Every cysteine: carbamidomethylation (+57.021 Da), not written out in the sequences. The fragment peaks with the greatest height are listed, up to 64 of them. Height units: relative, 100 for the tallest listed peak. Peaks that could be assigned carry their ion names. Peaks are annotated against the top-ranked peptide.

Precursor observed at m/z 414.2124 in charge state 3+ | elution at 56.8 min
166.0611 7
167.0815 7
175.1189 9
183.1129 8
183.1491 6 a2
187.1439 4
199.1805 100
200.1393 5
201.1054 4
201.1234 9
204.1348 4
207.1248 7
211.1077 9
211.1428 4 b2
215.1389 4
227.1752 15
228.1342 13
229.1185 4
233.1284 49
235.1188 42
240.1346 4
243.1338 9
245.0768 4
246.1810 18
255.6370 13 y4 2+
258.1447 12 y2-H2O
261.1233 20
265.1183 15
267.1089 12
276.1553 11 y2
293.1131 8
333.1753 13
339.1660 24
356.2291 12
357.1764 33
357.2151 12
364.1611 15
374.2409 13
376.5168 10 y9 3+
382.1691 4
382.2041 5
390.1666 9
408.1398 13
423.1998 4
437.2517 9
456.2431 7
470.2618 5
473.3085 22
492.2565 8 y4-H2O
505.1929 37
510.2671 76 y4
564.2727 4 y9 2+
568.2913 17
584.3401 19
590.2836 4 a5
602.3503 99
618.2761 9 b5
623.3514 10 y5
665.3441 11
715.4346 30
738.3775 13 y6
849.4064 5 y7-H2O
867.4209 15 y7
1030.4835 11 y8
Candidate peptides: {"IPYEDIPHEK": "firm, 99%"}
Mods: none | Molecular formula: C57H85N13O18 | Monoisotopic mass: 1239.6136 Da | Error: +1.5 ppm | Cleavages seen: 7 of 9 | Taxon: Ruegeria pomeroyi | Measured neutral mass: 1239.615 Da | Order not fixed by the main ion series: P7-H8, E9-K10

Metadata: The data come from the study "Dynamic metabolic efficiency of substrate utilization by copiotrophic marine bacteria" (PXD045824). Species in the dataset: Alteromonas macleodii and Ruegeria pomeroyi DSS-3. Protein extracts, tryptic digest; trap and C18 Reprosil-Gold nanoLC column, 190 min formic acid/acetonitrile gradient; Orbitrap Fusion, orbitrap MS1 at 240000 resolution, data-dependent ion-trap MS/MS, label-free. The sample: strain: DSS-3; material: cells; medium: glucose + acetate. The digestion used trypsin. Which instrument? Orbitrap Fusion.